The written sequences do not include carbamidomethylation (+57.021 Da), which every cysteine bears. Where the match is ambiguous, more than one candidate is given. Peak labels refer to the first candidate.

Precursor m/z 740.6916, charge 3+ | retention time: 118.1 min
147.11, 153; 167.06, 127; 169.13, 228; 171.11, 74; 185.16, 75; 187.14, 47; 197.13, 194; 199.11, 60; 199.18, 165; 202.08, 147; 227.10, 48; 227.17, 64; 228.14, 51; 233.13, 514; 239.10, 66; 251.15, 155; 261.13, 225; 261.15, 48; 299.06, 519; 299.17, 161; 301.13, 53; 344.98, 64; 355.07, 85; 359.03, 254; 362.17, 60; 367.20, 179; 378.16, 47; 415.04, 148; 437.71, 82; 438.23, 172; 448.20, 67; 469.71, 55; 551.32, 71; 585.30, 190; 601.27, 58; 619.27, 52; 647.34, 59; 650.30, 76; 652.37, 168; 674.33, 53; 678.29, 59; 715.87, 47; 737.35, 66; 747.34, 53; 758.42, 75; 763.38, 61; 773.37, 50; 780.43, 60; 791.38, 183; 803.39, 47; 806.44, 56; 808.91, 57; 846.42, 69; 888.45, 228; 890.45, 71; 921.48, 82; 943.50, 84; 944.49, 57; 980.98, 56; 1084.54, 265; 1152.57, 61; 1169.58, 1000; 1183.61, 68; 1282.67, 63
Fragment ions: 147.11 -> y(1) +K; 367.20 -> y(3) +GY; 438.23 -> y(4) +A; 551.32 -> y(5) +L; 652.37 -> y(6) +T; 780.43 -> y(7) +Q; 943.50 -> y(8) +Y; 1169.58 -> y(10) +PE; 585.30 -> y(10)++; 1282.67 -> y(11) +L; 261.13 -> b(2) +M[+15.9949]L; 362.17 -> b(3) +T; 469.71 -> b(7)++; 1152.57 -> y(10)-NH3; 197.13 -> b(2)-CH4SO; 737.35 -> b(6)-CH4SO; 233.13 -> a(2); 378.16 -> TEF internal; 448.20 -> FYH internal; 619.27 -> PEYQT internal
Matches:
- M[+15.9949]LTEFYHLPEYQTLAGYK 99%
Formula: C104H150N22O30S
Error: -3.6 ppm
Backbone bonds with an ion: 11 of 17
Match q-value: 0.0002
From protein: NADH-quinone oxidoreductase subunit F (nuoF, Q6MIR7)
Stretches of unproven order: M1-L2, E4-H7, P9-E10, G16-Y17

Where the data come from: Sample details: organism: Bdellovibrio bacteriovorus; material: cells; extract: whole cell extract; method: Q Exactive, HCD, 120 min gradient. The proteins underwent trypsin digestion. Fragmented using HCD.